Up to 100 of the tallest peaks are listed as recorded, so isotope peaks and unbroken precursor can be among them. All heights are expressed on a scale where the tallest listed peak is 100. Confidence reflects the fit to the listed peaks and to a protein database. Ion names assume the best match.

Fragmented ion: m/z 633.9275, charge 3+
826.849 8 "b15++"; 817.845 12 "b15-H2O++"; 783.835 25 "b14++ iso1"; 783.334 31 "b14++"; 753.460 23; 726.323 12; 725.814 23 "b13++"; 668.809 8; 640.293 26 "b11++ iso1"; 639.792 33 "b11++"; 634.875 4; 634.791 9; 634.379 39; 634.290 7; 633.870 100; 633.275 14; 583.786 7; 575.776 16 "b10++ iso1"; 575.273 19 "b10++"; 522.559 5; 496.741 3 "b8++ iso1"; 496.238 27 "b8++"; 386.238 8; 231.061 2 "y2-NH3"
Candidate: RERPEHADSAEGDDSND
Reliability: very likely
Calculated monoisotopic mass: 1898.7627 Da | Intensity explained: 49% | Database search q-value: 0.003 | Protein's organism: Pseudomonas putida | Measured neutral mass: 1898.761 Da

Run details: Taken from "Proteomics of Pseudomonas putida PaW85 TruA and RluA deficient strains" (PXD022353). Taxon: Pseudomonas putida KT2440. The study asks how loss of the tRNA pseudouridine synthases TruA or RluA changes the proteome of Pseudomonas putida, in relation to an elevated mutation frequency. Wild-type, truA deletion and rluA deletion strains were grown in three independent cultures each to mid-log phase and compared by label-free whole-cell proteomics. Conditions of this sample: strain: PaW85 (KT2440 isogenic); material: whole cells; genotype: wild type; medium: M9 glucose + casamino acids; time: mid-log phase. Protease used: trypsin. For these measurements the instrument was LTQ Orbitrap XL.